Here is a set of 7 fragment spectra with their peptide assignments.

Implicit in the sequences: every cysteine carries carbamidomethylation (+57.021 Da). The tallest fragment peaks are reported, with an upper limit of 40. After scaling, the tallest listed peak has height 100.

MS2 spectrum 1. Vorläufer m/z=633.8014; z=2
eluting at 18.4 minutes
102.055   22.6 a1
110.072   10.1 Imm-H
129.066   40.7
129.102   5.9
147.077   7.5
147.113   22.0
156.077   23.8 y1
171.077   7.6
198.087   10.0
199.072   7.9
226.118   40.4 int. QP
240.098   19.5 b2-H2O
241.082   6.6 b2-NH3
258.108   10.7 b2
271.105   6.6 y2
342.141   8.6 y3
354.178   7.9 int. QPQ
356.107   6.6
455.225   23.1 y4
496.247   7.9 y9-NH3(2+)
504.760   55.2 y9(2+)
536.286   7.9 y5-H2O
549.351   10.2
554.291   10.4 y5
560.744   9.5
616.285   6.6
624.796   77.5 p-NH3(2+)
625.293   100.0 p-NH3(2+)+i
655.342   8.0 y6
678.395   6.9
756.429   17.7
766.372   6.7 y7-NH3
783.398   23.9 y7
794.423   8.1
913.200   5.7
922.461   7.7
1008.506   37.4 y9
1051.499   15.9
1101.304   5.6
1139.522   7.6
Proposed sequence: EQPQQTVIADH selected as M+1 (90%)
Elemental formula: C53H84N16O20
Theoretical neutral mass: 1264.6048 Da
Protein match: THO complex subunit 5 (THOC5, Q13769)
Location: 455-465
Residues the ladder does not order: E1-Q2, P3-Q4

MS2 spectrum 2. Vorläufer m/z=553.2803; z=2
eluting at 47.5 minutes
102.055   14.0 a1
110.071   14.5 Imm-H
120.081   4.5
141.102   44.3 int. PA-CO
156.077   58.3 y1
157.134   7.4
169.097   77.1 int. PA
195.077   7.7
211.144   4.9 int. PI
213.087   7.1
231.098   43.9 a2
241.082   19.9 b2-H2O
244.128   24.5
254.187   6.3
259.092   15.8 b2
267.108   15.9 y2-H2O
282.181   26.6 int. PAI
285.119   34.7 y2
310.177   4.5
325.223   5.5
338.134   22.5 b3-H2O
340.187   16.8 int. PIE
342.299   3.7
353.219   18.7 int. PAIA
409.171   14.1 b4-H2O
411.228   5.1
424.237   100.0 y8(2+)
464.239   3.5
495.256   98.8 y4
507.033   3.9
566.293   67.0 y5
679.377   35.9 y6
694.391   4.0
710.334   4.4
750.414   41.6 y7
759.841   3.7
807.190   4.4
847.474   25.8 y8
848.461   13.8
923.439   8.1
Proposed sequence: EEPAIAPIEH (99%)
Elemental formula: C49H76N12O17
Theoretical neutral mass: 1104.5451 Da
Precursor error: +0.8 ppm
Protein match: U3 small nucleolar RNA-associated protein 14 homolog A (UTP14A, Q9BVJ6)
Location: 164-173
Residues the ladder does not order: P7-I8

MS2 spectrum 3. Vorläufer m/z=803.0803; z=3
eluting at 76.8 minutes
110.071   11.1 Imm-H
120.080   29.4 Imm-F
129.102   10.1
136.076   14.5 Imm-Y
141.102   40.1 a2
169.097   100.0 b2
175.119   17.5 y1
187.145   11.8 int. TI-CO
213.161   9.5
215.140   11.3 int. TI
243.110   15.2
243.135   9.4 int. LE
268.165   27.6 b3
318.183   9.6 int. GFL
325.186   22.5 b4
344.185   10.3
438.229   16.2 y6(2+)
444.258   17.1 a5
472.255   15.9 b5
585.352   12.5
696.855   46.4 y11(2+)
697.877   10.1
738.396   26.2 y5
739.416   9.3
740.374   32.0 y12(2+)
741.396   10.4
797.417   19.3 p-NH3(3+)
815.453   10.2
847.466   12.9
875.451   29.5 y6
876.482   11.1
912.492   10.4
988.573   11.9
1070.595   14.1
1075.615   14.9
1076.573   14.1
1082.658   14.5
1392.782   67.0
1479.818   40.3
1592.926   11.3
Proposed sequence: PAVGFLETISPGYSIHTYLWR (90%)
Elemental formula: C115H167N27O30
Theoretical neutral mass: 2406.2372 Da
Precursor error: -7.5 ppm
Protein match: Lysosomal acid glucosylceramidase (GBA1, P04062)
Location: 514-534
Residues the ladder does not order: P1-A2, L6-I9, P11-I15, T17-W20

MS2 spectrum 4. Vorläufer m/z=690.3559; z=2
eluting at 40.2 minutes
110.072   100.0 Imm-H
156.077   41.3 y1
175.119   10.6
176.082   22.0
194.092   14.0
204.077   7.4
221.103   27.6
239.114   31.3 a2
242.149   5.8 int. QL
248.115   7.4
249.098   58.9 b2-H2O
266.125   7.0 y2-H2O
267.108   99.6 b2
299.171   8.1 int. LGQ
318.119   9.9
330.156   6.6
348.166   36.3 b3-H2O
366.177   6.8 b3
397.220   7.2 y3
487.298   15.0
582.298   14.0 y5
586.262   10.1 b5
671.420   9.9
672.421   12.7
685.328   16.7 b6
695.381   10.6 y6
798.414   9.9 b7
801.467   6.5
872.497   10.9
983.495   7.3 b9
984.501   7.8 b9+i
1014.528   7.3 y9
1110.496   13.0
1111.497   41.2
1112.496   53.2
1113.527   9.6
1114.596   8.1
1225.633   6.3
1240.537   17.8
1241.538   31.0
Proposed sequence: HEVGYVLGQLQH (99%)
Elemental formula: C62H94N18O18
Theoretical neutral mass: 1378.6993 Da
Precursor error: -1.5 ppm
Protein match: Deoxyhypusine hydroxylase (DOHH, Q9BU89)
Location: 207-218
Residues the ladder does not order: H1-E2, G4-Y5, G8-Q9, L10-Q11

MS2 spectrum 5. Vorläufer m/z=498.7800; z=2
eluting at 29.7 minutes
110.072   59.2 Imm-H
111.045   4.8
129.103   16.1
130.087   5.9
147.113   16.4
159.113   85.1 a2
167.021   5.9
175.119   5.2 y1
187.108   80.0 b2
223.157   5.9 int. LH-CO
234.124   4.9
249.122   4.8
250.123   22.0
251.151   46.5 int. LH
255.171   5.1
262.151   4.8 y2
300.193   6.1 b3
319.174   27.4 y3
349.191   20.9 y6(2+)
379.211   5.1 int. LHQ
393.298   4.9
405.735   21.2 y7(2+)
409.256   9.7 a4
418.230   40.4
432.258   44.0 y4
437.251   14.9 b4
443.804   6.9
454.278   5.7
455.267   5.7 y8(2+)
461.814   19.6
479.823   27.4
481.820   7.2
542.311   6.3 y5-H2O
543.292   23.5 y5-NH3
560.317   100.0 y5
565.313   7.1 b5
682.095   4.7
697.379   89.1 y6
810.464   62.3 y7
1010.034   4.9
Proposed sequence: SVLHQLGSR (90%)
Elemental formula: C42H73N15O13
Theoretical neutral mass: 995.5512 Da
Precursor error: -5.8 ppm
Protein match: Mitogen-activated protein kinase 15 (MAPK15, Q8TD08)
Location: 252-260
Residues the ladder does not order: none

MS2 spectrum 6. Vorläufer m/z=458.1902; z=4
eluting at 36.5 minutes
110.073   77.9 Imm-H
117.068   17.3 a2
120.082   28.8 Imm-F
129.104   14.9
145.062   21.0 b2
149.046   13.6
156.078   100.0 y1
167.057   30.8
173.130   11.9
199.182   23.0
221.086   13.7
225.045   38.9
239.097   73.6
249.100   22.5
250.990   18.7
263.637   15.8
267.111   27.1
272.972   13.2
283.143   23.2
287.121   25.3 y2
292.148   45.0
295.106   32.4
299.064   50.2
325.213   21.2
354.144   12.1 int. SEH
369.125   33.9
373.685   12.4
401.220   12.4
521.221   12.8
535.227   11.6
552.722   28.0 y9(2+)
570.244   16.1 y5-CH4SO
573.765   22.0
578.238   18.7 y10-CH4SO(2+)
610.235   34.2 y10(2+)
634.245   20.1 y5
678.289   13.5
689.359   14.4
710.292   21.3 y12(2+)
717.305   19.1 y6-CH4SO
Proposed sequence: GSEHSLDGEHFAM[Oxidation]EMH (85%)
Elemental formula: C75H108N22O28S2
Theoretical neutral mass: 1828.7145 Da
Precursor error: +9.4 ppm
Protein match: Carbonic anhydrase 4 (CA4, P22748)
Location: 125-140
Residues the ladder does not order: G1-S2, E3-H4, S5-L6, G8-F11, A12-E14

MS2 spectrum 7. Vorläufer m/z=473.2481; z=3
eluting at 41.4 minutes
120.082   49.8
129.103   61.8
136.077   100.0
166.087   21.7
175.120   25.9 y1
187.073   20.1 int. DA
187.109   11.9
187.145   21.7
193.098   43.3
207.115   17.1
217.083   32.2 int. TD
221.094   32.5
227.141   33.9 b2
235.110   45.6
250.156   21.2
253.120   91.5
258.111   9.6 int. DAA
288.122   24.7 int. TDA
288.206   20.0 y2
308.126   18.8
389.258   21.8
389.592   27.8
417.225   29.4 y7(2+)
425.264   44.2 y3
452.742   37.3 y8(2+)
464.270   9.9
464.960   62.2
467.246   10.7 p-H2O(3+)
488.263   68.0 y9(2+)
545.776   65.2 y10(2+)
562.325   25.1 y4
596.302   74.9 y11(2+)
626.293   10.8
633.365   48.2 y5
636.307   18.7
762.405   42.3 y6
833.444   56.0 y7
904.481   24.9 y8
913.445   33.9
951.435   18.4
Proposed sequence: [Acetyl]-ALTDAAAEAHHIR (99%)
Elemental formula: C60H96N20O20
Theoretical neutral mass: 1416.7110 Da
Precursor error: +8.1 ppm
Protein match: KAT8 regulatory NSL complex subunit 1 (KANSL1, Q7Z3B3)
Location: 7-19
Residues the ladder does not order: A1-L2

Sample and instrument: The origin of the sample is Homo sapiens. These are HCD spectra.